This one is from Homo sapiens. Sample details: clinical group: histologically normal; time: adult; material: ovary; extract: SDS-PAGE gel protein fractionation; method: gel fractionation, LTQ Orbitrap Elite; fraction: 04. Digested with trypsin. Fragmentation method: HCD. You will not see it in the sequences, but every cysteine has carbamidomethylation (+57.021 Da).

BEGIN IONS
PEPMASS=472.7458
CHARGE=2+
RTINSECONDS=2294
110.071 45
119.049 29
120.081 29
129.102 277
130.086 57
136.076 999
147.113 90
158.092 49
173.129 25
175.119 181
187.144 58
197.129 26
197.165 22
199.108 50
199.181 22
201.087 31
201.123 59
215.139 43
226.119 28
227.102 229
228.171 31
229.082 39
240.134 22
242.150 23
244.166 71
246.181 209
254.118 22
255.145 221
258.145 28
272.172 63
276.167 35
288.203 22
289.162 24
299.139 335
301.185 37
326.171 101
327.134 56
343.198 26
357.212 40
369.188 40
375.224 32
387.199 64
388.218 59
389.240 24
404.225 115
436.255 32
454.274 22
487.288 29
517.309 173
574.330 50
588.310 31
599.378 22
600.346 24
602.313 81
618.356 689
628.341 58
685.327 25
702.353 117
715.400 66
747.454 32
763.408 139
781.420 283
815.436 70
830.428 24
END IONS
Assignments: Y immonium = 136.076; y1-NH3 = 158.092; y1 = 175.119; int(TI-CO) = 187.144; int(TI-H2O) = 197.129; int(TI) = 215.139; int(IQ) = 242.150; y2 = 276.167; a2 = 299.139; b2 = 327.134; int(TIQ) = 343.198; y3-NH3 = 387.199; y3 = 404.225; y4 = 517.309; y5-H2O = 600.346; y5 = 618.356; y6-H2O = 763.408; y6 = 781.420
Assignment: YYTIQTR (prob. 0.99)
Mods: none; Molecular formula: C43H65N11O13; Bonds covered: 6 of 6; Observed mass: 943.477 Da